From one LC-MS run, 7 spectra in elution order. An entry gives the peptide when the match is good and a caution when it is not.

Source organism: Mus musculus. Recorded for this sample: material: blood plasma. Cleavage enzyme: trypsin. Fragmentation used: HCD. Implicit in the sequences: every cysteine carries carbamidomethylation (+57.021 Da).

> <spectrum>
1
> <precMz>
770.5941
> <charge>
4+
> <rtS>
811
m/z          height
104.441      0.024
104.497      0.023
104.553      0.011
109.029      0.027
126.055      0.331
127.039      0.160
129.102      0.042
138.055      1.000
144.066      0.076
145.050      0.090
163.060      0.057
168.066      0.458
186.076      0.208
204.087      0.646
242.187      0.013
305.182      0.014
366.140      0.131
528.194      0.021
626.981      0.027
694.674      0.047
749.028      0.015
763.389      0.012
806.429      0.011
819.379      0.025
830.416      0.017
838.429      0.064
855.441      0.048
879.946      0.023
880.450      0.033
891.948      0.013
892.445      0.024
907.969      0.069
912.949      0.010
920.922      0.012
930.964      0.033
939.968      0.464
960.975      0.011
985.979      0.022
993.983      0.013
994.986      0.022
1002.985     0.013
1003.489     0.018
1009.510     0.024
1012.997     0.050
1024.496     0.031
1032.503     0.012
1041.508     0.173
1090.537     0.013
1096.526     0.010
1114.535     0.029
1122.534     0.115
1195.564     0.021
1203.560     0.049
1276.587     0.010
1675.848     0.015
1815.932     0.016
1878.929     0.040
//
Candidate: IKIM(ox)ESHPN(HexNAc3Hex4Fuc1)GTFSAK
Conf.: 90%
Other candidates: -
Mods: oxidation on M4 and an N-glycan of composition HexNAc3Hex4Fuc1 on N9
From protein: Immunoglobulin heavy constant mu (Ighm, P01872)
Residues the ladder does not order: I1-K2, I3-H7, P8-F12, S13-K15
Matched peaks: 305.182 (y3), 242.187 (b2), 855.441 (b7), 129.102 (y1-H2O), 838.429 (b7-NH3), 138.055 (ox HexNAc fragment), 144.066 (ox HexNAc fragment), 168.066 (ox HexNAc-2H2O), 186.076 (ox HexNAc-H2O), 204.087 (ox HexNAc), 366.140 (ox HexHexNAc), 528.194 (ox Hex2HexNAc), 626.981 (Y1+++), 694.674 (Y2+++), 939.968 (Y1++), 1012.997 (Y1+Fuc++), 1041.508 (Y2++), 1114.535 (Y2+Fuc++), 1122.534 (Y3++), 1203.560 (Y4++), 1675.848 (Y0), 1878.929 (Y1)

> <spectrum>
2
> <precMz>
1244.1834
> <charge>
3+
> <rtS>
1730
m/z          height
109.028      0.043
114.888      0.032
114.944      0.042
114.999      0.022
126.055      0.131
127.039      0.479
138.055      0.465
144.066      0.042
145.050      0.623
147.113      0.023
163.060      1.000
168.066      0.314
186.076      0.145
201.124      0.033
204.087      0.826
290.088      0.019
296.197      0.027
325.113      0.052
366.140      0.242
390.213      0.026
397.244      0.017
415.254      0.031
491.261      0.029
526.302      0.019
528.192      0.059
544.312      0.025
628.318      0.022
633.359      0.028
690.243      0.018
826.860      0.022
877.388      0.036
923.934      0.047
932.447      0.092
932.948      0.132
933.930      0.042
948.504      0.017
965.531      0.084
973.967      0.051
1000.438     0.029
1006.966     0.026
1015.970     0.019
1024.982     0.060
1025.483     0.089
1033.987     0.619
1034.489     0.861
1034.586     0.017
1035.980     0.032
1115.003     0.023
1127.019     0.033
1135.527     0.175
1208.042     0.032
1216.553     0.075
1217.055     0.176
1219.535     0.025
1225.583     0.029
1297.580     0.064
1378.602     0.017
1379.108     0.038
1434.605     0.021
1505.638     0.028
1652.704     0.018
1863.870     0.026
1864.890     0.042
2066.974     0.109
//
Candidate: VTITFATDESGN(HexNAc2Hex9)HTGWK with an M+2 precursor
Conf.: 90%
Other candidates: -
Mods: an N-glycan of composition HexNAc2Hex9 on N12
From protein: Mannan-binding lectin serine protease 2 (Masp2, Q91WP0)
Residues the ladder does not order: V1-T2, I3-T4, F5-A6, T7-N12, G15-W16
Matched peaks: 147.113 (y1), 390.213 (y3), 491.261 (y4), 628.318 (y5), 201.124 (b2), 415.254 (b4), 633.359 (b6), 296.197 (b3-H2O), 397.244 (b4-H2O), 544.312 (b5-H2O), 1219.535 (b12-NH3), 138.055 (ox HexNAc fragment), 144.066 (ox HexNAc fragment), 168.066 (ox HexNAc-2H2O), 186.076 (ox HexNAc-H2O), 204.087 (ox HexNAc), 366.140 (ox HexHexNAc), 528.192 (ox Hex2HexNAc), 932.447 (Y0++), 1033.987 (Y1++), 1135.527 (Y2++), 1216.553 (Y3++), 1297.580 (Y4++), 1378.602 (Y5++), 1863.870 (Y0), 2066.974 (Y1), 932.948 (Y0++ iso1), 1034.489 (Y1++ iso1), 1217.055 (Y3++ iso1), 1379.108 (Y5++ iso1)

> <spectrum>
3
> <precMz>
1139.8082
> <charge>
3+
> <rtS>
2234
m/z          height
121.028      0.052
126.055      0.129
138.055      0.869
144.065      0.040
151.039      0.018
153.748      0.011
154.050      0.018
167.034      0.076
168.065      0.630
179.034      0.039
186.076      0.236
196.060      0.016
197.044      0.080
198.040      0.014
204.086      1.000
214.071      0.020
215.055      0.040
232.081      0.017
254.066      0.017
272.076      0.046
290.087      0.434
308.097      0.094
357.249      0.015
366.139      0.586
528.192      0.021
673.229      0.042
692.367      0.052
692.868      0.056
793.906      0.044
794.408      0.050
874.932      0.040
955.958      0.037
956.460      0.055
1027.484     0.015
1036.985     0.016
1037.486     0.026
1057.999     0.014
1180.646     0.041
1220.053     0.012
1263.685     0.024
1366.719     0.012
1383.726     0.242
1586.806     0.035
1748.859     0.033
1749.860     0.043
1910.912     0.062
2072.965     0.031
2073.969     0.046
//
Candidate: no reliable match

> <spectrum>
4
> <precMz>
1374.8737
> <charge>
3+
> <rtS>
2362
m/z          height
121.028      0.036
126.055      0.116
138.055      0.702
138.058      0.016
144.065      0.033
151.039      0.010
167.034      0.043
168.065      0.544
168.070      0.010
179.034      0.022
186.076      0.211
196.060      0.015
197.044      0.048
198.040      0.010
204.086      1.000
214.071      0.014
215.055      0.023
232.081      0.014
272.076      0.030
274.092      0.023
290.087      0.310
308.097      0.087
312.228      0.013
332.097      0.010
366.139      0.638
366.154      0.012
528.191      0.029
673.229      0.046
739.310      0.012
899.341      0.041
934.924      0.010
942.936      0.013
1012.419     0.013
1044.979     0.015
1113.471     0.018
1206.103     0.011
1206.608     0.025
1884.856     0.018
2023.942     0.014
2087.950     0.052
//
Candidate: VVLAGSN(HexNAc4Hex5NeuGc2)MTICCM(ox)SPTK with an M+1 precursor
Conf.: 90%
Other candidates: -
Mods: an N-glycan of composition HexNAc4Hex5NeuGc2 on N7 and oxidation on M13
From protein: Leukemia inhibitory factor receptor (Lifr, P42703)
Residues the ladder does not order: V1-L3, A4-M8, C12-K17
Matched peaks: 739.310 (y6), 899.341 (y7), 1012.419 (y8), 1113.471 (y9), 312.228 (b3), 138.055 (ox HexNAc fragment), 144.065 (ox HexNAc fragment), 168.065 (ox HexNAc-2H2O), 186.076 (ox HexNAc-H2O), 204.086 (ox HexNAc), 290.087 (ox NeuGc-H2O), 308.097 (ox NeuGc), 366.139 (ox HexHexNAc), 528.191 (ox Hex2HexNAc), 942.936 (Y0++), 1884.856 (Y0), 2087.950 (Y1)

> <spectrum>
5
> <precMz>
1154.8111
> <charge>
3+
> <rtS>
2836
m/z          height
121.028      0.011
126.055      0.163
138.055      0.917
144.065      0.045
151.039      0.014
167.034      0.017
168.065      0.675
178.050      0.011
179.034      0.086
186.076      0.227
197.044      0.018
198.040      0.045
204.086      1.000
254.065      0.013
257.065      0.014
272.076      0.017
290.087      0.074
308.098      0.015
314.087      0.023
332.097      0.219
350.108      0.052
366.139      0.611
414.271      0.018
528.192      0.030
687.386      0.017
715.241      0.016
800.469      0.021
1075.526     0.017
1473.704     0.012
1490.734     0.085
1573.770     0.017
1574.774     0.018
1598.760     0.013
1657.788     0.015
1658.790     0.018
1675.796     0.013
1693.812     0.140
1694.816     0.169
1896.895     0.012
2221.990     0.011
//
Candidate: N(HexNAc5Hex4NeuGc1)STLCDLCIGPLK with an M+1 precursor
Conf.: 90%
Other candidates: -
Mods: an N-glycan of composition HexNAc5Hex4NeuGc1 on N1
Residues the ladder does not order: N1-L4, C5-D6, C8-I9, G10-K13
Matched peaks: 414.271 (y4), 687.386 (y6), 800.469 (y7), 1075.526 (y9), 138.055 (ox HexNAc fragment), 144.065 (ox HexNAc fragment), 168.065 (ox HexNAc-2H2O), 186.076 (ox HexNAc-H2O), 204.086 (ox HexNAc), 290.087 (ox NeuGc-H2O), 308.098 (ox NeuGc), 366.139 (ox HexHexNAc), 528.192 (ox Hex2HexNAc), 1490.734 (Y0), 1693.812 (Y1), 1896.895 (Y2), 1694.816 (Y1 iso1)

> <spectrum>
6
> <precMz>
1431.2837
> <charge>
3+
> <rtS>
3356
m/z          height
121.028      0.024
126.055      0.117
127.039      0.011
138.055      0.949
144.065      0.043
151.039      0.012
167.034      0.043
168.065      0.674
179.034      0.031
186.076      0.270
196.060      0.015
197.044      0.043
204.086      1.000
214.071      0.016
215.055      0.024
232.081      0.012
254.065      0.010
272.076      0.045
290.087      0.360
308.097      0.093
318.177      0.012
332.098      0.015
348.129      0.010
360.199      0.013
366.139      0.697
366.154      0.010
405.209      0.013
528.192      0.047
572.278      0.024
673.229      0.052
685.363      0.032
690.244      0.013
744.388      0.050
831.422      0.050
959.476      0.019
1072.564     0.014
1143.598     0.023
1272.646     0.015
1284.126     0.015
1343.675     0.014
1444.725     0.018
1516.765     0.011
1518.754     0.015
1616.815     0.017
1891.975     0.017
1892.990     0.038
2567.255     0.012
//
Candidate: not identified

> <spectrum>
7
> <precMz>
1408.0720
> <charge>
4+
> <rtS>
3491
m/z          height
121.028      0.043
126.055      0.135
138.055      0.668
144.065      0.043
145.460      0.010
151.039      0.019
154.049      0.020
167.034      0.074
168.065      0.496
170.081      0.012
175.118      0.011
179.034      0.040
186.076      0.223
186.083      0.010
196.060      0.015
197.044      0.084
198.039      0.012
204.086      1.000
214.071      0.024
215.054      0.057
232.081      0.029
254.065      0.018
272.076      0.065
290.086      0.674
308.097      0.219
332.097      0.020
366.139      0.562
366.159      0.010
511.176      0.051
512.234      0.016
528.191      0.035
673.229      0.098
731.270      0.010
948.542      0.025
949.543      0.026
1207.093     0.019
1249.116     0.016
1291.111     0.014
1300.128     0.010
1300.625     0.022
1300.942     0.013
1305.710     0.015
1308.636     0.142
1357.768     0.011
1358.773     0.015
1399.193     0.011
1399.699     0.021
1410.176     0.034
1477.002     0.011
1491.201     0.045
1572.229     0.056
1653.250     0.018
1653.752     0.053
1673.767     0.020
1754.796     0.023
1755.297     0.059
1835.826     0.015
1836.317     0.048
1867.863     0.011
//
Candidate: not identified